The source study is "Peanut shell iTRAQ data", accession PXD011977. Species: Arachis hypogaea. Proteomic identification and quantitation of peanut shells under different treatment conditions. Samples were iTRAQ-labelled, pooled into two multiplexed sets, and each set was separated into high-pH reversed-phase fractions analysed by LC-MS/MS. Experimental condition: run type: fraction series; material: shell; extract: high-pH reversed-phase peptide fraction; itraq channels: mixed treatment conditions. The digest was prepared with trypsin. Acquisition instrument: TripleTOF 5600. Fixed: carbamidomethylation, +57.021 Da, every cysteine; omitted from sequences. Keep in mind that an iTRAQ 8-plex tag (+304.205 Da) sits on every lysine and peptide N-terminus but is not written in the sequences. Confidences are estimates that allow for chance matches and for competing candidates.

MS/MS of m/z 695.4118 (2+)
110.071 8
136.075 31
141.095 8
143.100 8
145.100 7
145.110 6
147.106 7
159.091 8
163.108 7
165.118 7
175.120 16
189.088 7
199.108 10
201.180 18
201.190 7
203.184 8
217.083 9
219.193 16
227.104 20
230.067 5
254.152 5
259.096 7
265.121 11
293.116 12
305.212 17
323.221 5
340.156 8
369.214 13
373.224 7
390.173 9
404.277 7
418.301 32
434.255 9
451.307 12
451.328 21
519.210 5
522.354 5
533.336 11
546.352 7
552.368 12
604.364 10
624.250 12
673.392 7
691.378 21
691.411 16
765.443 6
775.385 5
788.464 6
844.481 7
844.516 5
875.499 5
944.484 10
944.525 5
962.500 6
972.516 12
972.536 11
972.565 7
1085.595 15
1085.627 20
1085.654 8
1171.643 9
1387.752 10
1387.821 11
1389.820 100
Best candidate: LQIIMNPTR
Conf.: 0.35
Other candidates: IQIELQWR, probability 0.20; something else, probability 0.45
Measured neutral mass: 1388.809 Da
Assignments (best match):
* 418.301 = b1
* 305.212 = tag ion
* 175.120 = y1
* 972.536 = y8
* 373.224 = y3
* 844.481 = y7
* 546.352 = b2